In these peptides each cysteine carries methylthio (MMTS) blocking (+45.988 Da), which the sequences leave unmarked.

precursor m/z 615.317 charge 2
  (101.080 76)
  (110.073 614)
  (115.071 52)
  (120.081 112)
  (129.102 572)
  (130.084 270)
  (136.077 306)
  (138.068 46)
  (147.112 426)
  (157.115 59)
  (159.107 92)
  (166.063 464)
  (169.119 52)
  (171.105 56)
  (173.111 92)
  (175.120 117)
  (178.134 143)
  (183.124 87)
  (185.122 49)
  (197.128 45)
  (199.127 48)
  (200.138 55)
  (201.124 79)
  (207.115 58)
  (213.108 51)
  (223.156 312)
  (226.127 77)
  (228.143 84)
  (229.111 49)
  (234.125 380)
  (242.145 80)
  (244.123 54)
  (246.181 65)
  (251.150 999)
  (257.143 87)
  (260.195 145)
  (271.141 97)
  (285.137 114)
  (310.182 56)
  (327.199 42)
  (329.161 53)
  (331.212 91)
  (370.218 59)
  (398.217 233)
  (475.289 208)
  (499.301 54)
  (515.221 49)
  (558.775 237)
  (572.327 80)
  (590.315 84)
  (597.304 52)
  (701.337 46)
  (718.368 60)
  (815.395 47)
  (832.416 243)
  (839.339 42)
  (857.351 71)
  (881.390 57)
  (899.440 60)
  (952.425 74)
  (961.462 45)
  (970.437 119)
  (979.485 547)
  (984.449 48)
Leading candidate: LHFNQDGSAIK [0.99]
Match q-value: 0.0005
Order taken from the database: G7-A9
Fragment assignments: y1 147.112; y2 260.195; y5 475.289; y6 590.315; y7 718.368; y8 832.416; y9 979.485; y10++ 558.775; b2 251.150; b3 398.217; b9 970.437; y1-H2O 129.102; y1-NH3 130.084; y7-NH3 701.337; y8-NH3 815.395; y9-H2O 961.462; b8-H2O 881.390; b9-H2O 952.425; a2 223.156; a3 370.218; internal HF 285.137; imm H 110.073; imm F 120.081

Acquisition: The sample is from Solanum tuberosum. The sample: material: tuber tissue. The proteins underwent trypsin digestion. The mass spectrometer was Q Exactive.